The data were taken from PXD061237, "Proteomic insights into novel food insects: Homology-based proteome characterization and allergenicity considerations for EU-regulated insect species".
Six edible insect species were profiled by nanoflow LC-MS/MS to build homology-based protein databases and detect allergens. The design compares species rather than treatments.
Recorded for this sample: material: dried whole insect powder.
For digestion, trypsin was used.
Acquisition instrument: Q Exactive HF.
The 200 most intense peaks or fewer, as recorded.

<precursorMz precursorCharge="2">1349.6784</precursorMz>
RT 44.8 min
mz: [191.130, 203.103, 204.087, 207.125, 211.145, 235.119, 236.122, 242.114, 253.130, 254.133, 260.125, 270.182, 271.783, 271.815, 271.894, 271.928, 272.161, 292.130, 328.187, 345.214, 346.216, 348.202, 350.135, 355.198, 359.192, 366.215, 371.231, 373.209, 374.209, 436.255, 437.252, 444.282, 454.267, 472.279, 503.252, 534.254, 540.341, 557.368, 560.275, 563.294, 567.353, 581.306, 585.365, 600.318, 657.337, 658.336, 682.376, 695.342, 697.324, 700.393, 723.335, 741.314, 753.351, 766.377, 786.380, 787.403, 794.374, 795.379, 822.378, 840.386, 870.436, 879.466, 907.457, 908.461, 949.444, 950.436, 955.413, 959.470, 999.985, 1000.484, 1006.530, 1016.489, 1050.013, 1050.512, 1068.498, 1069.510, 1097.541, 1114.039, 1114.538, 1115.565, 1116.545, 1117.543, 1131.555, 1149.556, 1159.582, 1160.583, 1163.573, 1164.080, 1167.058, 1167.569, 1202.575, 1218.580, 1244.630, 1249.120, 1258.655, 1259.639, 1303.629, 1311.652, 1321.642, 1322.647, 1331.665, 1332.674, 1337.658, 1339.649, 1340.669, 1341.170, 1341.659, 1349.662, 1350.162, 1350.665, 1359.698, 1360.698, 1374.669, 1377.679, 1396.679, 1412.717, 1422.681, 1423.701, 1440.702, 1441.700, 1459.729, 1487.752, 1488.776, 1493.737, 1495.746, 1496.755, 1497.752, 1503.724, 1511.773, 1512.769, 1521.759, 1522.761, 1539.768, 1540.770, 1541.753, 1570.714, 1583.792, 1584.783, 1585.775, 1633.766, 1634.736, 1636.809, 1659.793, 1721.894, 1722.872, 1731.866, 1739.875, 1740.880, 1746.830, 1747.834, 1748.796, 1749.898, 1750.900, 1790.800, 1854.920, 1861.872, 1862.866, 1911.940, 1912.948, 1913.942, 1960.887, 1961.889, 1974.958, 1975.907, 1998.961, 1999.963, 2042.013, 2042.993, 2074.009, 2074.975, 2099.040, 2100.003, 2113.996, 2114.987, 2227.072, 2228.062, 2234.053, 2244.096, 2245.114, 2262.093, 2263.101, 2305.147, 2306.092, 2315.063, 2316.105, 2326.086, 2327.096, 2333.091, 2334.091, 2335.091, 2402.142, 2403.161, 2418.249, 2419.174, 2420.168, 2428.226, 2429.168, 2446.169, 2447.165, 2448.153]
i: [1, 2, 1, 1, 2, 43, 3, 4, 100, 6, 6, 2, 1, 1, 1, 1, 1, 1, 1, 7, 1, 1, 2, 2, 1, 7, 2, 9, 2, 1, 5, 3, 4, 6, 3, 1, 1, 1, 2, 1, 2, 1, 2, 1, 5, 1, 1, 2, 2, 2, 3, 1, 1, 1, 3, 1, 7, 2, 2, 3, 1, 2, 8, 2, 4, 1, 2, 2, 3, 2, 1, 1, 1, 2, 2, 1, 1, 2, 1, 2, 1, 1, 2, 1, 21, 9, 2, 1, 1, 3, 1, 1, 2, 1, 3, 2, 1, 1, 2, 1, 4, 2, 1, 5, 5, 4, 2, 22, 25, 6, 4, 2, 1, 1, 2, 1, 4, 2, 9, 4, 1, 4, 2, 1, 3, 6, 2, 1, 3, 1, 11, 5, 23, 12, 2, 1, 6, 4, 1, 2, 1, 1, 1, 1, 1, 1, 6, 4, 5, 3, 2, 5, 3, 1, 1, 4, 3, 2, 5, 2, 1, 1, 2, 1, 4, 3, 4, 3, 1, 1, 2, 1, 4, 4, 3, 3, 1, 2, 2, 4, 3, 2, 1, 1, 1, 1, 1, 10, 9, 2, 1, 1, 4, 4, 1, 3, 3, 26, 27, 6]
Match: TTGIVLDSGDGVSHTVPIYEGYALPH
Certainty: very strong, 99%
Chemical formula: C121H184N30O40
Theoretical neutral mass: 2697.3286 Da
Bond coverage: 23 of 25
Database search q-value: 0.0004
Residues whose order the peaks leave open: P25-H26
Ions assigned:
m/z 253.130: y2+
m/z 235.119: y2-H2O+
m/z 1539.768: b16+
m/z 1159.582: y10+
m/z 1540.770: b16+ M+1
m/z 1521.759: b16-H2O+
m/z 373.209: b4+
m/z 1440.702: b15+
m/z 1160.583: y10+ M+1
m/z 366.215: y3+
m/z 345.214: a4+
m/z 254.133: y2+ M+1
m/z 1583.792: y14+
m/z 472.279: b5+
m/z 1496.755: y13+
m/z 1739.875: y16+
m/z 260.125: b3+
m/z 1522.761: b16-H2O+ M+1
m/z 1749.898: b18+
m/z 1340.669: prec-H2O++
m/z 657.337: y6+
m/z 1912.948: y18+ M+1
m/z 437.252: y4+
m/z 1339.649: b14+
m/z 949.444: y8+
m/z 2042.013: b20+
m/z 1441.700: b15+ M+1
m/z 1341.170: prec-H2O++ M+1
m/z 1998.961: y19+
m/z 454.267: b5-H2O+
m/z 2114.987: y20+ M+1
m/z 1359.698: y12+
m/z 2113.996: y20+
m/z 2262.093: b22+
m/z 242.114: b3-H2O+
m/z 1584.783: y14+ M+1
m/z 1740.880: y16+ M+1
m/z 1422.681: b15-H2O+
m/z 2227.072: y21+
m/z 1258.655: y11+
m/z 2428.226: b24-H2O+
m/z 2263.101: b22+ M+1
m/z 2228.062: y21+ M+1
m/z 1750.900: b18+ M+1
m/z 236.122: y2-H2O+ M+1
m/z 444.282: a5+
m/z 1999.963: y19+ M+1
m/z 786.380: y7+
m/z 1511.773: a16+
m/z 723.335: int PIYEGY
m/z 999.985: y19++
m/z 503.252: int PIYE
m/z 1000.484: y19++ M+1
m/z 1321.642: b14-H2O+
m/z 1497.752: y13+ M+1
m/z 1911.940: y18+
m/z 1913.942: y18+ M+2
m/z 374.209: int PIY
m/z 560.275: int PIYEG
m/z 1115.565: b12+
m/z 1163.573: y22++
m/z 567.353: b6-H2O+
m/z 959.470: b10+
m/z 270.182: int GIV
m/z 1360.698: y12+ M+1
m/z 700.393: b7+
m/z 585.365: b6+
m/z 1050.512: b21++ M+1
m/z 371.231: int TGIV
m/z 211.145: int PI
m/z 355.198: b4-H2O+
m/z 1131.555: b22++
m/z 1114.039: y21++
m/z 2099.040: b21+
m/z 2244.096: b22-H2O+
m/z 2245.114: b22-H2O+ M+1
m/z 203.103: b2+
m/z 350.135: int YEG
m/z 557.368: a6+
m/z 1164.080: y22++ M+1
m/z 1854.920: y17+
m/z 1114.538: y21++ M+1
m/z 1512.769: a16+ M+1
m/z 1322.647: b14-H2O+ M+1
m/z 600.318: y5+
m/z 1311.652: a14+
m/z 1016.489: b11+
m/z 328.187: int VLD
m/z 658.336: y6+ M+1
m/z 1050.013: b21++
m/z 1585.775: y14+ M+2
m/z 870.436: y16++
m/z 272.161: int TGI
m/z 348.202: y3-H2O+
m/z 682.376: b7-H2O+
m/z 346.216: a4+ M+1
m/z 292.130: int GYA
m/z 1097.541: b12-H2O+
m/z 1636.809: b17+